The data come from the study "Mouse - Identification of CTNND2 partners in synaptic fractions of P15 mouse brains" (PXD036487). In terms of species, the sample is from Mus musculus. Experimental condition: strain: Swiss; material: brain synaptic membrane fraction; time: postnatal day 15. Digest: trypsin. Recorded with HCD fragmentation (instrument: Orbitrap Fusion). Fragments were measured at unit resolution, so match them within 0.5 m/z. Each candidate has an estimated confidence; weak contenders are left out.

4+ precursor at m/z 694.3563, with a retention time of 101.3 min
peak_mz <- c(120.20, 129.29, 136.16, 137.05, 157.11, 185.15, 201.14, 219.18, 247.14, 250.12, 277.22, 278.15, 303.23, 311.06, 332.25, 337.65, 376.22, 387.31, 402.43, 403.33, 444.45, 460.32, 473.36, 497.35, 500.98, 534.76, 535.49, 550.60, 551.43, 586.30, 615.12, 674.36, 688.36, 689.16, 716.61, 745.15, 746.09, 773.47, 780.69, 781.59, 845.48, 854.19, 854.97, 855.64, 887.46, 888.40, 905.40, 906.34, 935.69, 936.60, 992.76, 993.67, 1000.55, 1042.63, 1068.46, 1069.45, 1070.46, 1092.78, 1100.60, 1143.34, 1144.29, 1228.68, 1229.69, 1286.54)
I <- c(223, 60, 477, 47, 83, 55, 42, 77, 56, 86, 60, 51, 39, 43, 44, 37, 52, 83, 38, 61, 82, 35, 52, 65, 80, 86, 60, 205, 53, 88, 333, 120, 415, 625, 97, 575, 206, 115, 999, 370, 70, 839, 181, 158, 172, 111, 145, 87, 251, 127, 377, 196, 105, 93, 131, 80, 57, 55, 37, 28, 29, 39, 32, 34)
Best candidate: VGMDSTTVNYFALFEVINHSFVRK
Match probability: 99%
Runners-up: none close
Calculated mass: 2773.3898 Da; Precursor error: +2.3 ppm; Share of listed intensity explained: 64%; Bonds covered: 15 of 23; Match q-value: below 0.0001; Organism: Mus musculus
Peak identities: 120.20 = Imm-F, 136.16 = Imm-Y, 157.11 = b2, 303.23 = y2, 387.31 = y6++, 444.45 = y7++, 500.98 = y8++, 534.76 = b10++, 550.60 = y9++, 615.12 = y10++, 674.36 = b7-H2O, 688.36 = y11++, 745.15 = y12++, 773.47 = y6, 780.69 = y13++, 854.19 = y14++, 887.46 = y7, 905.40 = b9, 906.34 = b9 isotope, 935.69 = y15++ or b17-H2O++, 992.76 = y16++, 1000.55 = y8, 1068.46 = b10, 1069.45 = b10 isotope, 1092.78 = y18++, 1143.34 = y19++, 1228.68 = y10, 1229.69 = y10 isotope, 1286.54 = b12